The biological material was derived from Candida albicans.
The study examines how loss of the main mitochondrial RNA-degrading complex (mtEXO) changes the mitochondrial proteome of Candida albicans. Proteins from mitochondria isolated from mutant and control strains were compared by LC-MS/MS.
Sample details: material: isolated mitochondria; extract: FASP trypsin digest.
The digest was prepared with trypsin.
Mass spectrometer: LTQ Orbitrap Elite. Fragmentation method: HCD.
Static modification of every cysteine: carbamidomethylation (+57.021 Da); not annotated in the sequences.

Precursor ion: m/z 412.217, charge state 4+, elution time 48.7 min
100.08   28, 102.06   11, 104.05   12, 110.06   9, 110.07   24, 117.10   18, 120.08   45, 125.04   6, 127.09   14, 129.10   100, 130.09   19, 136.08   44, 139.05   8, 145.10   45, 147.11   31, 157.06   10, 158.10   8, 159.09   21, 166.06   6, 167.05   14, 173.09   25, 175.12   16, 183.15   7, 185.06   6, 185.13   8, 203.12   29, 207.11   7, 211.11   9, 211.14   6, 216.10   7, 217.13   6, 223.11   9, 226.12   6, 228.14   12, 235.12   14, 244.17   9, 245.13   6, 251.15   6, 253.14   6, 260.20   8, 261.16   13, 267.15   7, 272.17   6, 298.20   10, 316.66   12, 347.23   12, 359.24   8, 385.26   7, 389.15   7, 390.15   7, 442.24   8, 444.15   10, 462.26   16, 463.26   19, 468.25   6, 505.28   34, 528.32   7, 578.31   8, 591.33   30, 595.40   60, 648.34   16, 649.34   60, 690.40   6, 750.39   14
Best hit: NEPHLATSYKPFNK - highly likely, 90%
Formula: C75H112N20O22
Theoretical neutral mass: 1644.8260 Da
Intensity explained: 33%
Cleavages seen: 5 of 13
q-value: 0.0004
Source protein: Glycerol-3-phosphate dehydrogenase (GUT2, A0A1D8PMP1)
Location: 34-47
Taxon: Candida albicans
Ion assignments: 102.06 E immonium, 110.07 H immonium, 120.08 F immonium, 129.10 y1-H2O, 130.09 y1-NH3, 136.08 Y immonium, 147.11 y1, 216.10 a2, 253.14 y4^2, 261.16 y2, 442.24 y7^2, 468.25 y12^3, 505.28 y4